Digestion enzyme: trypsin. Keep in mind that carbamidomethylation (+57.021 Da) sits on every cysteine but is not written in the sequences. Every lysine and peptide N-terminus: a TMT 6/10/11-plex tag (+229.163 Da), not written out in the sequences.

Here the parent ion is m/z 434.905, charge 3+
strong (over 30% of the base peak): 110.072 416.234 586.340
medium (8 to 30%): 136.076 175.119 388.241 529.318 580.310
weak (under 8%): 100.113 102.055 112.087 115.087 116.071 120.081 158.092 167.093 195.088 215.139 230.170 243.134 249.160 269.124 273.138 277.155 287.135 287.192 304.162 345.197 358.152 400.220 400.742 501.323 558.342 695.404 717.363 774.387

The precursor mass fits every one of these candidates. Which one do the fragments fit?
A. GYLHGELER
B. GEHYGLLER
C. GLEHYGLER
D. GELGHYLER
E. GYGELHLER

Answer D: GELGHYLER. Ion types: b and y; matched: 3 for A, 5 for B, 5 for C, 9 for D and 3 for E.

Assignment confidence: 0.99
Peaks accounted for:
ion	m/z
imm E	102.055
imm H	110.072
imm R-NH3	112.087
imm Y	136.076
y_1-NH3	158.092
int GH-CO	167.093
y_1	175.119
int GH	195.088
int EL-CO	215.139
whole tag	230.170
int EL	243.134
int YL-CO	249.160
int YL	277.155
y_2-NH3	287.135
b_1	287.192
y_2	304.162
int GHY	358.152
a_2	388.241
y_3-NH3	400.220
b_2	416.234
a_3	501.323
b_3	529.318
a_4	558.342
y_4	580.310
b_4	586.340
y_5	717.363
y_6	774.387